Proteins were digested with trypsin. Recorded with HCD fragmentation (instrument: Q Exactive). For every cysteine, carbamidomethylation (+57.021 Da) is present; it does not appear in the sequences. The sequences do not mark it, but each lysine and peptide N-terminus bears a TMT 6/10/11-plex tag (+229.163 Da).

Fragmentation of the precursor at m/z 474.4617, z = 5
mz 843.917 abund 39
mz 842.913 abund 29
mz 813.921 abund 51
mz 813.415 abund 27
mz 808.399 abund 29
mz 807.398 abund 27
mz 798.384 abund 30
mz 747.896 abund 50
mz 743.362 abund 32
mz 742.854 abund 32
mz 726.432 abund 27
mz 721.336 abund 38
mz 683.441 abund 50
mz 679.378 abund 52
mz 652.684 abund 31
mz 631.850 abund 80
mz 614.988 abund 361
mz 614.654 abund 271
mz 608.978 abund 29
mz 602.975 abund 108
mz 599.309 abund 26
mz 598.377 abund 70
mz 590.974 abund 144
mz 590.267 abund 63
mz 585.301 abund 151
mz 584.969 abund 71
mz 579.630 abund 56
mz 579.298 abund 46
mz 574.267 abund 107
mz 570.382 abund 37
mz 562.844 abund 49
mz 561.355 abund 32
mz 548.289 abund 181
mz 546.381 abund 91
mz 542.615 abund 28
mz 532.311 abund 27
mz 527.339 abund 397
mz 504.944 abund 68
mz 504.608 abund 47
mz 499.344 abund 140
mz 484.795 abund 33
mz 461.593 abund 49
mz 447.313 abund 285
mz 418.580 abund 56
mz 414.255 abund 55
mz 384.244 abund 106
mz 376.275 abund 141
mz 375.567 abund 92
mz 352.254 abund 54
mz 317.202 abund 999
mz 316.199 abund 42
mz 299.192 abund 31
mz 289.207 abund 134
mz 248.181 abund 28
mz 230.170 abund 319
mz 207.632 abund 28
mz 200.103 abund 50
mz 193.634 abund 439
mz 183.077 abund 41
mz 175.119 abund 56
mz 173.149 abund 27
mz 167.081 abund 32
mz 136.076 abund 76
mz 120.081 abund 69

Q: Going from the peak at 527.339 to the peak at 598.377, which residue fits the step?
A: Observed difference: 71.038. Matching residue: alanine (A). Residue mass: 71.037.

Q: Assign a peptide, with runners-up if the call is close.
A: SPLAQMEEERREHVAK - near certain

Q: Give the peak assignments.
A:
| m/z | ion |
|---|---|
| 200.103 | int AQ |
| 230.170 | cleaved tag |
| 289.207 | a1 |
| 317.202 | b1 |
| 375.567 | y7(3+) |
| 376.275 | y1 |
| 414.255 | b2 |
| 418.580 | y8(3+) |
| 447.313 | y2 |
| 461.593 | y9(3+) |
| 484.795 | y6(2+) |
| 499.344 | a3 |
| 504.608 | y10(3+) |
| 504.944 | y10(3+) 13C |
| 527.339 | b3 |
| 546.381 | y3 |
| 548.289 | y11(3+) |
| 562.844 | y7(2+) |
| 570.382 | a4 |
| 590.974 | y12(3+) |
| 598.377 | b4 |
| 614.654 | y13(3+) |
| 614.988 | y13(3+) 13C |
| 683.441 | y4 |
| 726.432 | b5 |
| 747.896 | y10-NH3(2+) |
| 813.415 | y11-NH3(2+) |
| 813.921 | y11-NH3(2+) 13C |